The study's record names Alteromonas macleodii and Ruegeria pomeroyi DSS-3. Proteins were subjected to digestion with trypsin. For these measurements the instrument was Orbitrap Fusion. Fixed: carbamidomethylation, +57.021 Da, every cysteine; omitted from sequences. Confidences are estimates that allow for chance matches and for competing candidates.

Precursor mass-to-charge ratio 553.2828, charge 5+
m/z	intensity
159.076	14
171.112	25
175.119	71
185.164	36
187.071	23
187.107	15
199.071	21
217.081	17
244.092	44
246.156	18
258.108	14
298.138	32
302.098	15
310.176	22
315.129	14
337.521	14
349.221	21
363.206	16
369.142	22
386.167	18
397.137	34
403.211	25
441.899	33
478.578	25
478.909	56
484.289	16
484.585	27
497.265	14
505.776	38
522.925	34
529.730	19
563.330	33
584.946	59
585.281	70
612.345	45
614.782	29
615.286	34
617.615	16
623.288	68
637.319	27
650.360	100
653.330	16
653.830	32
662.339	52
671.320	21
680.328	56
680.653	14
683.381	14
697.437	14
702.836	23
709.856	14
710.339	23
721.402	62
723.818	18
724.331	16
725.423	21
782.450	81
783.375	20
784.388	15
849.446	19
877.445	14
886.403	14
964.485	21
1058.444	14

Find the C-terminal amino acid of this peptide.
Arginine, written R.

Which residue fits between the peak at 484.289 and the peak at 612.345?
The interval measures 128.056 and matches glutamine (Q), residue mass 128.059.

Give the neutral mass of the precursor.
2761.378 Da [(m/z − 1.00728) × 5].

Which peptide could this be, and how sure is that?
VLRDQLGLDGEDQPTDERPARPER (confidence 0.99)

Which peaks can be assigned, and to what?
175.119: y1, 185.164: a2, 302.098: int(DGE), 337.521: y8³⁺, 363.206: y6²⁺, 441.899: y11³⁺, 484.289: b4, 484.585: y12³⁺, 522.925: y13³⁺, 584.946: y15³⁺, 585.281: y15³⁺+i, 612.345: b5, 623.288: y16³⁺, 653.330: y11-H2O²⁺, 653.830: y11-NH3²⁺, 662.339: y11²⁺, 697.437: a6, 725.423: b6, 782.450: b7
Looks chimeric with: AADQASGFLAR, charge 2, m/z 553.78; its peaks: 246.156: y2, 258.108: b3, 386.167: b4, 563.330: y5, 650.360: y6, 721.402: y7, 964.485: y9